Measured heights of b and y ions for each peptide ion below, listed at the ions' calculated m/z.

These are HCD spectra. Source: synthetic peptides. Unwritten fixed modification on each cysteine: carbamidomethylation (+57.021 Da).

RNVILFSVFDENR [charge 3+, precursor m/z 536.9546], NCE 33
<peaks>
* 175.1190; 5 = y1
* 242.1555; 3 = b4^2+
* 271.1513; 1 = b2
* 289.1619; 14 = y2
* 298.6976; 3 = b5^2+
* 340.6536; 6 = y5^2+
* 370.2197; 14 = b3
* 372.2318; 1 = b6^2+
* 415.7478; 2 = b7^2+
* 418.2045; 29 = y3
* 483.3038; 35 = b4
* 533.2314; 43 = y4
* 596.3879; 62 = b5
* 680.2998; 100 = y5
* 743.4563; 22 = b6
* 779.3682; 18 = y6
* 830.4883; 24 = b7
* 866.4003; 28 = y7
* 929.5567; 11 = b8
* 1013.4687; 8 = y8
* 1126.5527; 2 = y9
</peaks>

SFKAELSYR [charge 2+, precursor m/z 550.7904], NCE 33
<peaks>
* 175.1190; 6 = y1
* 235.1077; 4 = b2
* 338.1823; 2 = y2
* 363.2027; 2 = b3
* 425.2143; 14 = y3
* 433.7402; 35 = y7^2+
* 434.2398; 20 = b4
* 507.2744; 5 = y8^2+
* 538.2984; 18 = y4
* 563.2824; 3 = b5
* 667.3409; 34 = y5
* 738.3781; 100 = y6
* 866.4730; 38 = y7
</peaks>

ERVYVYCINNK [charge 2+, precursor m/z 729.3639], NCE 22
<peaks>
* 147.1128; 20 = y1
* 261.1557; 37 = y2
* 286.1510; 11 = b2
* 375.1987; 39 = y3
* 385.2194; 5 = b3
* 485.7262; 6 = b7^2+
* 488.2827; 14 = y4
* 542.2682; 3 = b8^2+
* 548.2827; 12 = b4
* 599.2897; 6 = b9^2+
* 647.3511; 41 = b5
* 648.3134; 27 = y5
* 656.3112; 13 = b10^2+
* 664.8427; 100 = y10^2+
* 810.4145; 39 = b6
* 811.3767; 32 = y6
* 910.4451; 7 = y7
* 970.4451; 25 = b7
* 1073.5084; 4 = y8
* 1083.5292; 37 = b8
* 1172.5769; 9 = y9
* 1197.5721; 32 = b9
</peaks>

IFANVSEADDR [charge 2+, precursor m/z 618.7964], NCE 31
<peaks>
* 175.1190; 19 = y1
* 261.1598; 59 = b2
* 290.1459; 28 = y2
* 332.1969; 13 = b3
* 405.1729; 3 = y3
* 446.2398; 9 = b4
* 476.2100; 12 = y4
* 545.3082; 6 = b5
* 562.2543; 3 = y10^2+
* 605.2526; 15 = y5
* 692.2845; 100 = y6
* 791.3530; 28 = y7
* 905.3959; 43 = y8
* 976.4330; 95 = y9
* 1123.5015; 19 = y10
</peaks>

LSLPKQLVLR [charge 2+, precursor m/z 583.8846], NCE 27
<peaks>
* 175.1190; 6 = y1
* 201.1234; 13 = b2
* 288.2030; 3 = y2
* 314.2074; 2 = b3
* 378.7581; 4 = y6^2+
* 387.2714; 3 = y3
* 427.2845; 100 = y7^2+
* 483.8266; 41 = y8^2+
* 500.3555; 5 = y4
* 527.3426; 23 = y9^2+
* 628.4141; 14 = y5
* 667.4138; 1 = b6
* 756.5090; 7 = y6
* 853.5618; 72 = y7
* 879.5662; 1 = b8
* 966.6459; 4 = y8
* 992.6503; 1 = b9
* 1053.6779; 2 = y9
</peaks>

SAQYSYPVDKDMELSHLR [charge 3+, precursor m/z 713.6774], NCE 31
<peaks>
* 159.0764; 23 = b2
* 175.1190; 7 = y1
* 287.1350; 22 = b3
* 288.2030; 5 = y2
* 425.2619; 6 = y3
* 450.1983; 5 = b4
* 512.2939; 18 = y4
* 564.7952; 8 = y9^2+
* 622.3086; 9 = y10^2+
* 625.3780; 15 = y5
* 671.8428; 6 = y11^2+
* 720.3692; 100 = y12^2+
* 754.4206; 12 = y6
* 801.9009; 23 = y13^2+
* 845.4169; 25 = y14^2+
* 885.4611; 14 = y7
* 926.9485; 33 = y15^2+
* 982.9565; 12 = b17^2+
* 990.9778; 4 = y16^2+
* 1000.4880; 17 = y8
* 1128.5830; 9 = y9
* 1243.6100; 12 = y10
* 1342.6783; 3 = y11
* 1439.7311; 8 = y12
</peaks>

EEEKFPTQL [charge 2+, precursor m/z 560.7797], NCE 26
<peaks>
* 132.1019; 84 = y1
* 259.0925; 45 = b2
* 260.1605; 68 = y2
* 361.2082; 18 = y3
* 388.1351; 11 = b3
* 431.2031; 7 = b7^2+
* 458.2609; 100 = y4
* 495.2324; 11 = b8^2+
* 516.2300; 16 = b4
* 605.3293; 64 = y5
* 663.2985; 36 = b5
* 733.4243; 48 = y6
* 760.3512; 9 = b6
* 861.3989; 34 = b7
* 862.4669; 82 = y7
* 989.4575; 20 = b8
* 991.5095; 7 = y8
</peaks>

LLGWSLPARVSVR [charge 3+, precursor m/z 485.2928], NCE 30
<peaks>
* 175.1190; 3 = y1
* 227.1754; 6 = b2
* 284.1969; 1 = b3
* 392.7430; 2 = y7^2+
* 449.2851; 2 = y8^2+
* 492.8011; 13 = y9^2+
* 585.8408; 8 = y10^2+
* 614.3515; 100 = y11^2+
* 670.8935; 17 = y12^2+
* 767.4450; 4 = b7
</peaks>

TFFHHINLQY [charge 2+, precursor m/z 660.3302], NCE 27
<peaks>
* 182.0812; 18 = y1
* 249.1234; 23 = b2
* 310.1397; 27 = y2
* 392.2005; 2 = b6^2+
* 396.1918; 3 = b3
* 423.2238; 7 = y3
* 449.2219; 79 = b7^2+
* 505.7640; 75 = b8^2+
* 533.2507; 11 = b4
* 536.2722; 3 = y8^2+
* 537.2667; 3 = y4
* 569.7933; 100 = b9^2+
* 670.3096; 30 = b5
* 783.3937; 40 = b6
* 787.4097; 7 = y6
* 897.4366; 48 = b7
* 924.4686; 8 = y7
* 1010.5207; 76 = b8
* 1071.5370; 16 = y8
* 1138.5792; 14 = b9
</peaks>

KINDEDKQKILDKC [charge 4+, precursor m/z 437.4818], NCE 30
<peaks>
* 179.0485; 32 = y1
* 242.1863; 4 = b2
* 268.1309; 9 = y4^2+
* 307.1435; 40 = y2
* 324.6729; 8 = y5^2+
* 344.8672; 9 = y8^3+
* 356.2292; 5 = b3
* 383.2095; 20 = y9^3+
* 388.7204; 7 = y6^2+
* 404.8909; 7 = b10^3+
* 422.1704; 60 = y3
* 426.2237; 9 = y10^3+
* 442.5856; 1 = b11^3+
* 452.7497; 7 = y7^2+
* 464.5660; 3 = y11^3+
* 471.2562; 24 = b4
* 486.2433; 13 = b8^2+
* 502.5803; 16 = y12^3+
* 516.7972; 12 = y8^2+
* 523.6263; 3 = b13^3+
* 535.2545; 100 = y4
* 540.2750; 25 = y13^3+
* 550.2908; 29 = b9^2+
* 574.3106; 17 = y9^2+
* 600.2988; 7 = b5
* 606.8328; 3 = b10^2+
* 638.8319; 5 = y10^2+
* 648.3385; 17 = y5
* 696.3454; 17 = y11^2+
* 715.3257; 8 = b6
* 720.8883; 3 = b12^2+
* 753.3669; 29 = y12^2+
* 776.4335; 5 = y6
* 843.4207; 8 = b7
* 971.4792; 9 = b8
</peaks>

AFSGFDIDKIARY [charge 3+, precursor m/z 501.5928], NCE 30
<peaks>
* 219.1128; 13 = b2
* 325.7029; 2 = y5^2+
* 338.1823; 2 = y2
* 409.2194; 7 = y3
* 439.7584; 3 = y7^2+
* 497.2718; 8 = y8^2+
* 522.3035; 8 = y4
* 570.8060; 10 = y9^2+
* 599.3168; 17 = y10^2+
* 642.8328; 100 = y11^2+
* 650.3984; 9 = y5
* 716.3670; 7 = y12^2+
* 765.4254; 15 = y6
* 878.5094; 5 = y7
* 993.5364; 6 = y8
* 1140.6047; 2 = y9
</peaks>

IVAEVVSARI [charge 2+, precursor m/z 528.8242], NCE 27
<peaks>
* 132.1019; 2 = y1
* 213.1598; 30 = b2
* 284.1969; 7 = b3
* 288.2030; 2 = y2
* 359.2401; 5 = y3
* 413.2395; 8 = b4
* 446.2722; 17 = y4
* 472.2822; 1 = y9^2+
* 512.3079; 5 = b5
* 545.3406; 22 = y5
* 644.4090; 18 = y6
* 773.4516; 18 = y7
* 844.4887; 100 = y8
* 943.5571; 10 = y9
</peaks>